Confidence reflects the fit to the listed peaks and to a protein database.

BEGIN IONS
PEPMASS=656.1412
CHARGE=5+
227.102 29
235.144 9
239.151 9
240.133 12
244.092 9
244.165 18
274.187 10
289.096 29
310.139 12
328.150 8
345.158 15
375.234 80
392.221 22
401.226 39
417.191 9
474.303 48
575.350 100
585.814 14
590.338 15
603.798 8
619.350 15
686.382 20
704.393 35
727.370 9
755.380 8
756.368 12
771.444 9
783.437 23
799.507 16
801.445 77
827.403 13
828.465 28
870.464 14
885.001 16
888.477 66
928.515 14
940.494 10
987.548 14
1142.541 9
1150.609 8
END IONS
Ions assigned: 274.187 = y2 | 375.234 = y3 | 474.303 = y4 | 575.350 = y5 | 704.393 = y6 | 801.445 = y7 | 401.226 = y7^2+ | 888.477 = y8 | 987.548 = y9 | 1150.609 = y10 | 345.158 = b3 | 827.403 = b7 | 940.494 = b8 | 1142.541 = b10 | 686.382 = y6-H2O | 783.437 = y7-H2O | 392.221 = y7-H2O^2+ | 870.464 = y8-H2O | 227.102 = internal PE | 244.092 = internal DQ | 289.096 = internal C[Carbamidomethyl]Q | 310.139 = internal PET-H2O | 328.150 = internal PET | 417.191 = internal C[Carbamidomethyl]QK
Proposed sequence: ALC[Carbamidomethyl]QKPEISN[Deamidated]GKLSVEKDQYVSPETVTVR
Match confidence: very likely
Molecular formula: C141H234N38O49S; Monoisotopic mass: 3275.6708 Da; Explained intensity: 77%; Bond coverage: 13 of 28; Neutral mass: 3275.670 Da; Residues the ladder does not order: A1-C3, Q4-E7, S9-N10, G11-Q19, V28-R29

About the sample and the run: Digestion: trypsin.